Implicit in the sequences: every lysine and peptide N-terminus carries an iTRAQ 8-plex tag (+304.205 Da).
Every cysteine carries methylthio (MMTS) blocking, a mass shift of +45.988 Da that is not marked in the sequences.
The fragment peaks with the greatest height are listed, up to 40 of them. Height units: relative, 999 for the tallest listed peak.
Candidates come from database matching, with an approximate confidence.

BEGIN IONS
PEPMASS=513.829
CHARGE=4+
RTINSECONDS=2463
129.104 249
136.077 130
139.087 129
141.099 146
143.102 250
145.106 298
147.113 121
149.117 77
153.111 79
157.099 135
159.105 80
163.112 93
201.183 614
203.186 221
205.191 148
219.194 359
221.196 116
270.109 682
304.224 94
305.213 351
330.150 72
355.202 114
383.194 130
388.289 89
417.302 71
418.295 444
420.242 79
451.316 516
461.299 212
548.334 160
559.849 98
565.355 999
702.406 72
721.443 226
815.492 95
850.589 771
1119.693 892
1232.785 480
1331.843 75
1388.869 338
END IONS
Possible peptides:
  LKPGDLVGVNK, probability 99%
Explained intensity: 58%
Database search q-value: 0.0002
Organism: Homo sapiens
Order taken from the database: P3-D5
Identified fragments: 451.32 y1+; 565.36 y2+; 721.44 y4+; 418.30 b1+; 850.59 b2+; 1119.69 b5+; 1232.79 b6+; 1331.84 b7+; 1388.87 b8+; 548.33 y2-NH3+; 270.11 internal PGD; 702.41 internal KPGD; 305.21 tag ion

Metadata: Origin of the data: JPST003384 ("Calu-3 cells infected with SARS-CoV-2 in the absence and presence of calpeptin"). The sample is from Homo sapiens. Conditions of this sample: strain: Calu-3; material: cells. Proteins were cut into peptides with trypsin. Data acquired on TripleTOF 5600.